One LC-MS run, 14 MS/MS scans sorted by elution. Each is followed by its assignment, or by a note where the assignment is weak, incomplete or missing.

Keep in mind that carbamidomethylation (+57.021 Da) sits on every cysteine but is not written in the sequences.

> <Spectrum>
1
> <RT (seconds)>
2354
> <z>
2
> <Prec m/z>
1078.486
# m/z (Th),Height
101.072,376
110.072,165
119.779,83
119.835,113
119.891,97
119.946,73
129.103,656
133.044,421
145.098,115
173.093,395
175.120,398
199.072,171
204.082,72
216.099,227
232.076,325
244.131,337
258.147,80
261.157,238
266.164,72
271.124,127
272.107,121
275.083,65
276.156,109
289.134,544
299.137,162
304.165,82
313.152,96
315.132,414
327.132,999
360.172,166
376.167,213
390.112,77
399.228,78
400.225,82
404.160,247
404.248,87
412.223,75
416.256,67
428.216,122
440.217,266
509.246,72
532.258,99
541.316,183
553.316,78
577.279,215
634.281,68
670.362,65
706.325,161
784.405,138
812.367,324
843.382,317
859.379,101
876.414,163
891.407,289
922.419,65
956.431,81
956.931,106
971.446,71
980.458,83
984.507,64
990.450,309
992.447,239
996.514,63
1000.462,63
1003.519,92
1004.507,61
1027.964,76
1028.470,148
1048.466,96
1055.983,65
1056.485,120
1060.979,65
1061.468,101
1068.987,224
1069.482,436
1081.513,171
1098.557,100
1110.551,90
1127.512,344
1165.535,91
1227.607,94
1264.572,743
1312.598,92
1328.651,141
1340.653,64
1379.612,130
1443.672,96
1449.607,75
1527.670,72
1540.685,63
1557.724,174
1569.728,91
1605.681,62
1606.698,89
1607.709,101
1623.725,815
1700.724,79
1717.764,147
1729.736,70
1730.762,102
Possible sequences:
* TAACKPFDHHFHECIER picked at isotope +1 | 99%
Theoretical neutral mass: 2153.9524 Da
Assigned peaks: {"110.072": "imm. H", "133.044": "imm. C(cam)", "145.098": "a2", "173.093": "b2", "175.120": "y1", "244.131": "b3", "304.165": "y2", "360.172": "int. ACK", "376.167": "a4", "400.225": "y3-17", "404.160": "b4", "532.258": "b5", "577.279": "y4", "634.281": "int. PFDHH", "706.325": "y5", "812.367": "y12^2+", "843.382": "y6", "876.414": "y13^2+", "891.407": "b8", "956.431": "y14^2+", "956.931": "y14^2+ isotope", "990.450": "y7", "1028.470": "b9", "1068.987": "parent-18^2+", "1069.482": "parent-17^2+", "1127.512": "y8", "1165.535": "b10", "1264.572": "y9", "1312.598": "b11", "1379.612": "y10", "1606.698": "y12-17", "1607.709": "y12-17 isotope", "1623.725": "y12"}

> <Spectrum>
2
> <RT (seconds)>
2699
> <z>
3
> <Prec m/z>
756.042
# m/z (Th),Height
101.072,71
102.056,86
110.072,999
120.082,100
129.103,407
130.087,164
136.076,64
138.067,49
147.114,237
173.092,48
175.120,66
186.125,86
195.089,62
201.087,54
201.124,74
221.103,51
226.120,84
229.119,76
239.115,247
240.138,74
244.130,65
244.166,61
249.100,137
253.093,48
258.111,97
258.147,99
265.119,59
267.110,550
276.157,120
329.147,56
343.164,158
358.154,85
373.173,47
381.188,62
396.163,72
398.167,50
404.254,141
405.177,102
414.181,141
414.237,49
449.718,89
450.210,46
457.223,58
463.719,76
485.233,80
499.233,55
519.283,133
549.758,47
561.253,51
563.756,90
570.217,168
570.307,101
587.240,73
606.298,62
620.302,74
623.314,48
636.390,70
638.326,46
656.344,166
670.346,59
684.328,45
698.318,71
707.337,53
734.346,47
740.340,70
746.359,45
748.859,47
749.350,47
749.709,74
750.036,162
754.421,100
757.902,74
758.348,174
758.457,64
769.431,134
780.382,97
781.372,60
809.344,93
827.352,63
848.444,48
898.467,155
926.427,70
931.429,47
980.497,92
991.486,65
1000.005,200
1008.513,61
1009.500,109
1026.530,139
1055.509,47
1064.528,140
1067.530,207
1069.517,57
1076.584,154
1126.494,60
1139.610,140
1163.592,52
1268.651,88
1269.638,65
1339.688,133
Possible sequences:
* HESTDKEVAELQELHDKEK picked at isotope +1 | 99%
Theoretical neutral mass: 2264.0921 Da
Assigned peaks: {"101.072": "imm. Q", "102.056": "imm. E", "110.072": "imm. H", "129.103": "y1-18", "130.087": "y1-17", "147.114": "y1", "173.092": "int. AE-28", "201.087": "int. AE", "201.124": "int. EV-28", "229.119": "int. EV", "239.115": "a2", "244.130": "int. DK", "249.100": "b2-18", "253.093": "int. HD", "258.111": "int. QE", "258.147": "y2-18", "267.110": "b2", "276.157": "y2", "373.173": "int. DKE", "381.188": "int. HDK", "404.254": "y3", "405.177": "b7-18^2+", "414.181": "b7^2+", "463.719": "b8^2+", "499.233": "b9^2+", "519.283": "y4", "563.756": "b10^2+", "570.217": "b5", "570.307": "y9^2+", "620.302": "b11^2+", "638.326": "y5-18", "656.344": "y5", "670.346": "y11^2+", "684.328": "b12^2+", "698.318": "b6", "740.340": "b13-17^2+", "748.859": "b13^2+", "749.709": "parent-18^3+", "750.036": "parent-17^3+", "769.431": "y6", "809.344": "b7-18", "827.352": "b7", "848.444": "y14^2+", "898.467": "y7", "926.427": "b8", "931.429": "b16^2+", "991.486": "y17-17^2+", "1000.005": "y17^2+", "1008.513": "y8-18", "1009.500": "y8-17", "1026.530": "y8", "1055.509": "y18-18^2+", "1064.528": "y18^2+", "1126.494": "b10", "1139.610": "y9", "1268.651": "y10", "1339.688": "y11"}

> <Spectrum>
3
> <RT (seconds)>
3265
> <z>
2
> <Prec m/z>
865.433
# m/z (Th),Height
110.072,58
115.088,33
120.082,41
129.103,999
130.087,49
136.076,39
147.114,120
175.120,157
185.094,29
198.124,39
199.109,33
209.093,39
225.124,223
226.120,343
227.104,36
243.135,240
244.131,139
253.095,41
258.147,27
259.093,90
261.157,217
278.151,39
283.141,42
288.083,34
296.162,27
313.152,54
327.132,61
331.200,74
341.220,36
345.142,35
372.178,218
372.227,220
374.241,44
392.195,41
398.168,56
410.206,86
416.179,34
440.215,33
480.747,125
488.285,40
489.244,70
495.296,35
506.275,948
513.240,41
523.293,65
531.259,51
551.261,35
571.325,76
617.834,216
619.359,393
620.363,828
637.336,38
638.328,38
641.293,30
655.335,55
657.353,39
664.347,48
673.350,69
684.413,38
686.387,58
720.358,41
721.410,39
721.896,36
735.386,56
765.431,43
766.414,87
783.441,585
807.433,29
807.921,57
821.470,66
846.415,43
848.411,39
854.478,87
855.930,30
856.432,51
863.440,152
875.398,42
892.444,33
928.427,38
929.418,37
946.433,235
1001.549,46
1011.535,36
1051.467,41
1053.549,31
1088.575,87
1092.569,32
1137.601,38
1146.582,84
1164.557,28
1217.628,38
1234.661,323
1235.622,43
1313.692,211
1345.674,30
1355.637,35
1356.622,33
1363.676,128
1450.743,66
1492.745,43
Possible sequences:
* DGDKPQSFAPPTNINK picked at isotope +1 | 99%
Theoretical neutral mass: 1727.8479 Da
Assigned peaks: {"120.082": "imm. F", "129.103": "y1-18", "130.087": "y1-17", "147.114": "y1", "244.131": "y2-17", "261.157": "y2", "278.151": "int. PPT-18", "288.083": "b3", "296.162": "int. PPT", "313.152": "int. PQS", "374.241": "y3", "398.168": "b4-18", "410.206": "int. PPTN", "416.179": "b4", "488.285": "y4", "513.240": "b5", "523.293": "int. PPTNI", "531.259": "int. PQSFA", "571.325": "y5-18", "637.336": "int. PPTNIN", "641.293": "b6", "657.353": "y12^2+", "686.387": "y6", "765.431": "y7-18", "766.414": "y7-17", "783.441": "y7", "854.478": "y8", "855.930": "parent-18^2+", "856.432": "parent-17^2+", "875.398": "b8", "928.427": "b9-18", "946.433": "b9", "1001.549": "y9", "1088.575": "y10", "1313.692": "y12", "1355.637": "b13"}

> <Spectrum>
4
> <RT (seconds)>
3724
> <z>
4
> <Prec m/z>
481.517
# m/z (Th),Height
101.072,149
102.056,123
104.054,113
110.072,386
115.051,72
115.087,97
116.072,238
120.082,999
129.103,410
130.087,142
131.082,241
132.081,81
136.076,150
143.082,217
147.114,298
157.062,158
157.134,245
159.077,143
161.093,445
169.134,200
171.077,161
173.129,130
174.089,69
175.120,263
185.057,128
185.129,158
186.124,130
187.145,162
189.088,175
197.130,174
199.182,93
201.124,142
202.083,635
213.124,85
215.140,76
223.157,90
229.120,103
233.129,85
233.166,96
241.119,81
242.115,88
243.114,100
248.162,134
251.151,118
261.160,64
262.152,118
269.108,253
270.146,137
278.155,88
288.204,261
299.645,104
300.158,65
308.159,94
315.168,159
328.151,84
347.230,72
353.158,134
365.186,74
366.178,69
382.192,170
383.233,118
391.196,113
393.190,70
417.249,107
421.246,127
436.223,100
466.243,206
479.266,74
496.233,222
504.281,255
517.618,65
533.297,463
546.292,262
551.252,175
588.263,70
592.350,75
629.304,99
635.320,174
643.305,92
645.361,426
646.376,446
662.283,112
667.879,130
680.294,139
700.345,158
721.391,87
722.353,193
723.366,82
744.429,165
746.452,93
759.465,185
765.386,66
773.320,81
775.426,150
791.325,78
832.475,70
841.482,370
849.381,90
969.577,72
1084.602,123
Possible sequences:
* TSALSQHIDKPVVEEIR picked at isotope +1 | 99%
Theoretical neutral mass: 1921.0269 Da
Assigned peaks: {"101.072": "imm. Q", "102.056": "imm. E", "110.072": "imm. H", "161.093": "a2", "171.077": "b2-18", "175.120": "y1", "189.088": "b2", "242.115": "b3-18", "288.204": "y2", "353.158": "int. SQH", "366.178": "int. HID", "417.249": "y3", "421.246": "y7^2+", "466.243": "int. LSQH", "546.292": "y4", "645.361": "y5", "667.879": "y11^2+", "744.429": "y6", "775.426": "y13^2+", "841.482": "y7", "969.577": "y8", "1084.602": "y9"}

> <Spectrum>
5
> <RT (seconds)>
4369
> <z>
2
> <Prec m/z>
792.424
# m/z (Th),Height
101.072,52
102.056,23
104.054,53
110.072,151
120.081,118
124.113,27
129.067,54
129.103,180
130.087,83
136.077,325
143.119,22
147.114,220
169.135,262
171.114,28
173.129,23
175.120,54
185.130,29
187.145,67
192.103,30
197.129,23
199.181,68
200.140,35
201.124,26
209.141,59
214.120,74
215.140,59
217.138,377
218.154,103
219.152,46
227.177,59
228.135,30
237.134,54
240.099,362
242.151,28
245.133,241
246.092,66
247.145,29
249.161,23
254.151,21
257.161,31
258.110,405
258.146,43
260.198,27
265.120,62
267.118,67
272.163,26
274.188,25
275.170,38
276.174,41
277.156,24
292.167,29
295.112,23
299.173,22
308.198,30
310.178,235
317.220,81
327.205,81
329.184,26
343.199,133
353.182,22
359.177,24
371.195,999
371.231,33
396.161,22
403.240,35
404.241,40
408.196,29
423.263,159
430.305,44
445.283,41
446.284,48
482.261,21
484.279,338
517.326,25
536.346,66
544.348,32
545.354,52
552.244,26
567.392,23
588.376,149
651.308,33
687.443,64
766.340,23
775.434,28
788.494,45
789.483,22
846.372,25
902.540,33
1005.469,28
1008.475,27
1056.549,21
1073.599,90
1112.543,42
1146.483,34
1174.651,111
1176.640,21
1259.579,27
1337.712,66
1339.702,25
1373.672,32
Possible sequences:
* IMYTGNNTVGTIVAK picked at isotope +2 | 99%
Theoretical neutral mass: 1580.8232 Da
Assigned peaks: {"104.054": "imm. M", "129.103": "y1-18", "130.087": "y1-17", "136.077": "imm. Y", "147.114": "y1", "200.140": "y2-18", "201.124": "y2-17", "217.138": "a2", "218.154": "y2", "245.133": "b2", "254.151": "int. GTI-18", "258.146": "int. TVG", "272.163": "int. GTI", "317.220": "y3", "371.231": "int. VGTI", "396.161": "int. MYT", "408.196": "b3", "430.305": "y4", "588.376": "y6", "687.443": "y7", "788.494": "y8", "902.540": "y9", "1073.599": "y11", "1174.651": "y12", "1337.712": "y13"}

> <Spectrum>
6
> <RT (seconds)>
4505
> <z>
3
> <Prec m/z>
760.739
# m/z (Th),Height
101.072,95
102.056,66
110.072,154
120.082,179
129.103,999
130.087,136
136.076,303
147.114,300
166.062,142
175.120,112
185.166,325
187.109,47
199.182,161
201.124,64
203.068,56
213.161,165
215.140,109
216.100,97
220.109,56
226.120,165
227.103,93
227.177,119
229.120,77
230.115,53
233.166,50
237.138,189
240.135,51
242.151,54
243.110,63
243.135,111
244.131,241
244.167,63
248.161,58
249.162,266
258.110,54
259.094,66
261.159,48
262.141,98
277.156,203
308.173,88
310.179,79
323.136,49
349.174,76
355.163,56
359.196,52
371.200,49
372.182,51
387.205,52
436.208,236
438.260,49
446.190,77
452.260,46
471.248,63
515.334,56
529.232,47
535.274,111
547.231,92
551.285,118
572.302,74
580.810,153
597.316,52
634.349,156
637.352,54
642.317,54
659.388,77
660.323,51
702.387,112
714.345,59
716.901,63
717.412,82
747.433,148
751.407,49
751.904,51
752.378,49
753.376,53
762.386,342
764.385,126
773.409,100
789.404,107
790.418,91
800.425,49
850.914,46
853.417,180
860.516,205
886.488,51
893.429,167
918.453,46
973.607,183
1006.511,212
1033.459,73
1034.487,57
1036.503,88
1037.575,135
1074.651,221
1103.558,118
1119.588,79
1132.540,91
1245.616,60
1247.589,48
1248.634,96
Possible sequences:
* VHAKPEQIQEILESSNVETK picked at isotope +1 | 99%
Theoretical neutral mass: 2278.1805 Da
Assigned peaks: {"101.072": "imm. Q", "102.056": "imm. E", "110.072": "imm. H", "129.103": "y1-18", "130.087": "y1-17", "147.114": "y1", "237.138": "b2", "248.161": "y2", "308.173": "b3", "355.163": "int. PEQ", "359.196": "y3-18", "387.205": "b7-17^2+", "452.260": "b8^2+", "572.302": "y5-18", "580.810": "b10^2+", "637.352": "b11^2+", "660.323": "y6-17", "764.385": "y7", "773.409": "b7-17", "790.418": "b7", "800.425": "y14-18^2+", "886.488": "b8-17", "893.429": "y8", "1006.511": "y9", "1119.588": "y10", "1248.634": "y11"}

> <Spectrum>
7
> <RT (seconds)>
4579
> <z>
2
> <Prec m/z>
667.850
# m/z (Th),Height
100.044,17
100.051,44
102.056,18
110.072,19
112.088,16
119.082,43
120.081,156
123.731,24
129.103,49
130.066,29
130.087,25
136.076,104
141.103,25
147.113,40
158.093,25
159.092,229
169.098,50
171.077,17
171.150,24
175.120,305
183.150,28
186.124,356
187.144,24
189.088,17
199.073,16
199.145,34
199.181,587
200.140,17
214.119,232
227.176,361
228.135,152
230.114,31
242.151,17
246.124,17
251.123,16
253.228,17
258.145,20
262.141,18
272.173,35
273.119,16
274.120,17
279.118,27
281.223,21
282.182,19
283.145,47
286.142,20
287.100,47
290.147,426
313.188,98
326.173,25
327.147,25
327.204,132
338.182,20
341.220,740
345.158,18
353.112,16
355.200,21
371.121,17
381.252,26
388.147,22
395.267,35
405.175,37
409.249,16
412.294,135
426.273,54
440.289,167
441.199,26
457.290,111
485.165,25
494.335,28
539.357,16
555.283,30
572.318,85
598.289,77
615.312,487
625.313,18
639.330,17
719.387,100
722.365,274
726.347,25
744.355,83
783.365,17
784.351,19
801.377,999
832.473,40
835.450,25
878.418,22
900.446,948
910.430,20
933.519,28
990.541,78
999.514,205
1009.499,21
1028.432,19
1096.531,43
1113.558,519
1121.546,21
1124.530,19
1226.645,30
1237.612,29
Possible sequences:
* ASWGTLFN(+0.98)GKPR | 85%
* something unlisted | 15%
Theoretical neutral mass: 1333.6779 Da
Assigned peaks: {"112.088": "imm. R-17", "120.081": "imm. F", "158.093": "y1-17", "159.092": "imm. W", "175.120": "y1", "272.173": "y2", "327.147": "b3-18", "345.158": "b3", "457.290": "y4", "572.318": "y5", "719.387": "y6", "832.473": "y7", "933.519": "y8", "990.541": "y9"}

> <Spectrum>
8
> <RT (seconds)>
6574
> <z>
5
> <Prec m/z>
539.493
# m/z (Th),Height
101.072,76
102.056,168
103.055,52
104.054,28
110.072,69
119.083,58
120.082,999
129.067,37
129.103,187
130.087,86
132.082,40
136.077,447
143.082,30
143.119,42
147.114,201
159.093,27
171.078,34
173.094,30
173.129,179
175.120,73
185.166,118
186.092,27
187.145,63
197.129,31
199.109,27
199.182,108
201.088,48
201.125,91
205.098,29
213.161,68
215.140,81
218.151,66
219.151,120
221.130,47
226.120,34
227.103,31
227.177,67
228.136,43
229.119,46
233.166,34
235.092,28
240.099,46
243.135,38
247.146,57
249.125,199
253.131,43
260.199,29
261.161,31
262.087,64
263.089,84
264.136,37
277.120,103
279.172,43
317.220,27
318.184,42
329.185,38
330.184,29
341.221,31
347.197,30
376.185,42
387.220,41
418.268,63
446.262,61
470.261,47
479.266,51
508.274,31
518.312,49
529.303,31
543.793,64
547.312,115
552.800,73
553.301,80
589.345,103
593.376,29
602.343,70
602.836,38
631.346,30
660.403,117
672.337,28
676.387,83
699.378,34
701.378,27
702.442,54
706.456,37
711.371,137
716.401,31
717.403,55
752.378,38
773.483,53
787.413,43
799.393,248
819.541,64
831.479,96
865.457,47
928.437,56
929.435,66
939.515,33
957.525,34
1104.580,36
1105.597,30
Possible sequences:
* KPIHAEPPSFVEQSTAAEILETGIK picked at isotope +1 | 90%
Theoretical neutral mass: 2691.4119 Da
Assigned peaks: {"101.072": "imm. Q", "102.056": "imm. E", "110.072": "imm. H", "120.082": "imm. F", "129.103": "y1-18", "130.087": "y1-17", "147.114": "y1", "201.125": "y4-17^2+", "260.199": "y2", "317.220": "y3", "330.184": "b6-17^2+", "387.220": "b7^2+", "418.268": "y4", "470.261": "b9-18^2+", "479.266": "b9^2+", "529.303": "y5-18", "543.793": "b10-18^2+", "547.312": "y5", "552.800": "b10^2+", "553.301": "b10^2+ isotope", "660.403": "y6", "676.387": "b6", "773.483": "y7", "939.515": "b9-18", "957.525": "b9", "1104.580": "b10"}

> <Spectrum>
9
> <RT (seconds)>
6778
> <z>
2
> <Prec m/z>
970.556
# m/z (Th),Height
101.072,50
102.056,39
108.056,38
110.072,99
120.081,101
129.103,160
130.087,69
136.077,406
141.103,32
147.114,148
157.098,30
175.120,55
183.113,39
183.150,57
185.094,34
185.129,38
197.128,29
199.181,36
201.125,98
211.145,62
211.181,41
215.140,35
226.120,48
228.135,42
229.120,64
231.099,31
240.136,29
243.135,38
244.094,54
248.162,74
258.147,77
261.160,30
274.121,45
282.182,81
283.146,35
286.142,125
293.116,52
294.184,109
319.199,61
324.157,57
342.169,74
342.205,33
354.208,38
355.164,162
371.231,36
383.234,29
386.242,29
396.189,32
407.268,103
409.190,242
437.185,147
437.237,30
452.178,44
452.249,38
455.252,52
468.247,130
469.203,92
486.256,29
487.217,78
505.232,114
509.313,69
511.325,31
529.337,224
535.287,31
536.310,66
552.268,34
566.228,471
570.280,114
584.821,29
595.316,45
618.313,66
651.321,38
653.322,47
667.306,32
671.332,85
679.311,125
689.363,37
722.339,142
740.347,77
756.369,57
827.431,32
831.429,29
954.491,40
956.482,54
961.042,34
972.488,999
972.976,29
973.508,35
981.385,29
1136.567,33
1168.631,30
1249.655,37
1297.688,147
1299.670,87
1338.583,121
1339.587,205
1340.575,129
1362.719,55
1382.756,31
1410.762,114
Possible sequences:
* SRAENIGVEIVEIPLATK picked at isotope +1 | 85%
* something unlisted | 15%
Theoretical neutral mass: 1938.0786 Da
Assigned peaks: {"102.056": "imm. E", "129.103": "y1-18", "130.087": "y1-17", "147.114": "y1", "248.162": "y2", "319.199": "y3", "511.325": "y5-18", "529.337": "y5", "535.287": "b10^2+", "584.821": "b11^2+", "827.431": "b8", "956.482": "b9", "961.042": "parent-18^2+", "1168.631": "b11", "1297.688": "b12", "1410.762": "b13"}

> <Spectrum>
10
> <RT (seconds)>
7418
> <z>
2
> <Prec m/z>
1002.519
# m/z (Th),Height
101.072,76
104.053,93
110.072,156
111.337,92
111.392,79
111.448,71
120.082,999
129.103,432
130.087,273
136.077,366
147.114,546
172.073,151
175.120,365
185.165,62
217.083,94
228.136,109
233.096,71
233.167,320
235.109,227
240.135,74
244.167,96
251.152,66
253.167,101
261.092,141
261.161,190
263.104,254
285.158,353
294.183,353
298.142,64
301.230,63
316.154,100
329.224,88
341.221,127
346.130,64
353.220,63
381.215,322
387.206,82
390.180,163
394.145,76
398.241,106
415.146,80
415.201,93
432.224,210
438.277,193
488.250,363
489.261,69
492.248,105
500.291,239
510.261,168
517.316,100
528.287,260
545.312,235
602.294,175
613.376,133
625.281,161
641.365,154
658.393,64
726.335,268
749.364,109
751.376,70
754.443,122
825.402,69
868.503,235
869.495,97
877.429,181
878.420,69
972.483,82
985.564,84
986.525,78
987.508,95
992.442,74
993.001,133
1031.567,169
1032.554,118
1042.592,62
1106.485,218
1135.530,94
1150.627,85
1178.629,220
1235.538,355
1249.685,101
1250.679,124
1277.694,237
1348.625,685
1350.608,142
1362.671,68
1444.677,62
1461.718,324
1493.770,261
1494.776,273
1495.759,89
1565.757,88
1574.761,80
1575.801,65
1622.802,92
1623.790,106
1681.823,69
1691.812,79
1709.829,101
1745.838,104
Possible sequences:
* IREEILNYFVTDESFK picked at isotope +1 | 99%
Theoretical neutral mass: 2002.0048 Da
Assigned peaks: {"120.082": "imm. F", "129.103": "y1-18", "130.087": "y1-17", "136.077": "imm. Y", "147.114": "y1", "253.167": "b2-17", "294.183": "y2", "298.142": "int. VTD-18", "316.154": "int. VTD", "341.221": "int. ILN", "381.215": "y3", "492.248": "y4-18", "510.261": "y4", "528.287": "b4", "625.281": "y5", "641.365": "b5", "726.335": "y6", "754.443": "b6", "825.402": "y7", "868.503": "b7", "972.483": "y8", "993.001": "parent-18^2+", "1031.567": "b8", "1135.530": "y9", "1150.627": "a9", "1178.629": "b9", "1277.694": "b10", "1362.671": "y11", "1493.770": "b12", "1494.776": "b12 isotope", "1622.802": "b13", "1691.812": "b14-18", "1709.829": "b14"}

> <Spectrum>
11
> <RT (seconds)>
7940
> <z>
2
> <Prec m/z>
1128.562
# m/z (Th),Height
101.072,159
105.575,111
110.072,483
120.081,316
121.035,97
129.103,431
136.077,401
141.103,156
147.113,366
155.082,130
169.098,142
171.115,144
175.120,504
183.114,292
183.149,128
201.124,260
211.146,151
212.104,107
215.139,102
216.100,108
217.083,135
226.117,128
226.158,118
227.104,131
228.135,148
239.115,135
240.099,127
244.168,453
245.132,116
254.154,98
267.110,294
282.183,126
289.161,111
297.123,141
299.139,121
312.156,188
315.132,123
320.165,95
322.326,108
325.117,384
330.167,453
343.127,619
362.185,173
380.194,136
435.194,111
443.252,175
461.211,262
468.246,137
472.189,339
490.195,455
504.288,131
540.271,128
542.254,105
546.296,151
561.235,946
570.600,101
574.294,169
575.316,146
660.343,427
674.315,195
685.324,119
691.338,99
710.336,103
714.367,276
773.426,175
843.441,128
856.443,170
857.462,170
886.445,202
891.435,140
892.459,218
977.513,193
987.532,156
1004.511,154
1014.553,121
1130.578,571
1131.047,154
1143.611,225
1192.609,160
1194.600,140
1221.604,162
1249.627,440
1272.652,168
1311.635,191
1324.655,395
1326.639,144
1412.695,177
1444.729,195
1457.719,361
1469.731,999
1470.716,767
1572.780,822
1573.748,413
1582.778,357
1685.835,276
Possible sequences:
* HELMTAFLGTFNPGYAPYPK picked at isotope +2 | 85%
* something unlisted | 15%
Theoretical neutral mass: 2253.0929 Da
Assigned peaks: {"110.072": "imm. H", "120.081": "imm. F", "129.103": "y1-18", "136.077": "imm. Y", "147.113": "y1", "226.158": "y2-18", "239.115": "a2", "244.168": "y2", "267.110": "b2", "362.185": "b3-18", "380.194": "b3", "504.288": "y4", "575.316": "y5", "892.459": "y8", "1311.635": "y12"}

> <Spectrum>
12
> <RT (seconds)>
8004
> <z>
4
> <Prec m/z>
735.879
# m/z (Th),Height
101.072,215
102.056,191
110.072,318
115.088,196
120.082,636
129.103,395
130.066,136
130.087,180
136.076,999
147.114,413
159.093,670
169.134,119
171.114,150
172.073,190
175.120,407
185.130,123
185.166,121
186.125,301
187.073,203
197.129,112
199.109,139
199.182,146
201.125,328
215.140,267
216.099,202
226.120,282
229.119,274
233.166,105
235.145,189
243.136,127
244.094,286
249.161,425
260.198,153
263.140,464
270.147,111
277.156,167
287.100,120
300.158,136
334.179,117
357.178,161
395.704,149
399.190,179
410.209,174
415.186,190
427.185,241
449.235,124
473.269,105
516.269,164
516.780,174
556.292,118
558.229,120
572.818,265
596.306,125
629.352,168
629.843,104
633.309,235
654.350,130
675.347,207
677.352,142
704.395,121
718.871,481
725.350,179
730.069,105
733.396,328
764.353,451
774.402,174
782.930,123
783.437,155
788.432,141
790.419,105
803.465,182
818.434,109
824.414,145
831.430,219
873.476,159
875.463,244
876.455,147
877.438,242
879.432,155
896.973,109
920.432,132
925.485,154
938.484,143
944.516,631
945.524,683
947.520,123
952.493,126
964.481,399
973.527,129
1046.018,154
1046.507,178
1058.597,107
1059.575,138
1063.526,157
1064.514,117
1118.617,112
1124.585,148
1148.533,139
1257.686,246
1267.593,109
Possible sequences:
* NRPTSPHLQIYEPQLTWIMSSFHR picked at isotope +2 | 99%
Theoretical neutral mass: 2937.4708 Da
Assigned peaks: {"101.072": "imm. Q", "102.056": "imm. E", "110.072": "imm. H", "120.082": "imm. F", "136.076": "imm. Y", "159.093": "imm. W", "175.120": "y1", "395.704": "b7^2+", "516.269": "b9^2+", "556.292": "b5", "572.818": "b10^2+", "633.309": "y5", "654.350": "b11^2+", "718.871": "b12^2+", "764.353": "y6", "831.430": "b14^2+", "876.455": "b22^3+", "877.438": "y7", "938.484": "b16^2+", "1046.507": "y8-17", "1063.526": "y8"}

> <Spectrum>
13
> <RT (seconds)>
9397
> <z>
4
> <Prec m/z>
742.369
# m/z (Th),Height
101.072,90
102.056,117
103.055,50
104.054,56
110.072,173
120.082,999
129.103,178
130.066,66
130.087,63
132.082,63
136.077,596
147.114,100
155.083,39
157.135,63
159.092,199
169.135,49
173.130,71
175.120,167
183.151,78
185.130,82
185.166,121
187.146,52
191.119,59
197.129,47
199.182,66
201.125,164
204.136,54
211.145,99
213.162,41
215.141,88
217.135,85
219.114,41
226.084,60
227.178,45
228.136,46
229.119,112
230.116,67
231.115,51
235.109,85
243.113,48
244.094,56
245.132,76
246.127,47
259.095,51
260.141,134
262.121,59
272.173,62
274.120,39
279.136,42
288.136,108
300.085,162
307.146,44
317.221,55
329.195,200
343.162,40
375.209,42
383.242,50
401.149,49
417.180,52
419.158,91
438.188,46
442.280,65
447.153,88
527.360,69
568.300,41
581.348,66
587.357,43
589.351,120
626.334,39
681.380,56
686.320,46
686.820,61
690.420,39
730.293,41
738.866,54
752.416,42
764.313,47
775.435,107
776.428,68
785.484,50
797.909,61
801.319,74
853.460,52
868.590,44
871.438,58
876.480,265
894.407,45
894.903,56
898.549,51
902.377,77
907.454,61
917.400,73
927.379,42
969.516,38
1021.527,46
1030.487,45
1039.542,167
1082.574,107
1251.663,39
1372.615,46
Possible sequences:
* EEYLNDYIIAFTQNGEFVDHALHVK picked at isotope +1 | 75%
* something unlisted | 25%
Assigned peaks: {"101.072": "imm. Q", "102.056": "a1", "110.072": "imm. H", "120.082": "imm. F", "129.103": "y1-18", "130.087": "y1-17", "136.077": "imm. Y", "147.114": "y1", "259.095": "b2", "343.162": "int. LND", "383.242": "y3", "626.334": "y11^2+", "738.866": "y13-17^2+", "764.313": "b6", "797.909": "y14^2+", "871.438": "y15^2+", "927.379": "b7", "1251.663": "y11"}

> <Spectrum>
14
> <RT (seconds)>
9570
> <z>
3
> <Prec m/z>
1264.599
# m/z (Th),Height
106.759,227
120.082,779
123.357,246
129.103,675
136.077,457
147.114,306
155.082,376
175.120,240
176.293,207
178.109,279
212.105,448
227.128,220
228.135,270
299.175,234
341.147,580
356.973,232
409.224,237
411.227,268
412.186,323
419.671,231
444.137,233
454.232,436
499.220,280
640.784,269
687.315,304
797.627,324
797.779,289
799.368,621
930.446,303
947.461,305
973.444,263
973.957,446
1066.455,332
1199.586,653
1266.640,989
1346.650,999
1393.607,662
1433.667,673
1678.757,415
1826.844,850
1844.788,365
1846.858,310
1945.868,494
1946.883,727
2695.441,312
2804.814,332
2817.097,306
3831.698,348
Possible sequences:
* RVEQNGDWTLFSPNEAPGLADVYGDEFEELYTK picked at isotope +2 | 85%
* something unlisted | 15%
Theoretical neutral mass: 3788.7482 Da
Assigned peaks: {"120.082": "imm. F", "129.103": "y1-18", "136.077": "imm. Y", "147.114": "y1", "341.147": "int. PNE", "411.227": "y3", "412.186": "int. PNEA", "454.232": "int. PGLAD", "799.368": "b7", "973.444": "y17^2+", "1199.586": "b10", "1346.650": "b11", "1393.607": "y11", "1433.667": "b12", "1678.757": "y14", "1826.844": "b16-18", "1945.868": "y17", "1946.883": "y17 isotope"}

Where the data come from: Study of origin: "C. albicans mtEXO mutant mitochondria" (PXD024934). Sample origin: Candida albicans. Sample conditions: material: isolated mitochondria; extract: FASP trypsin digest. The proteins were cleaved with trypsin. Fragmentation by HCD; spectra measured on LTQ Orbitrap Elite.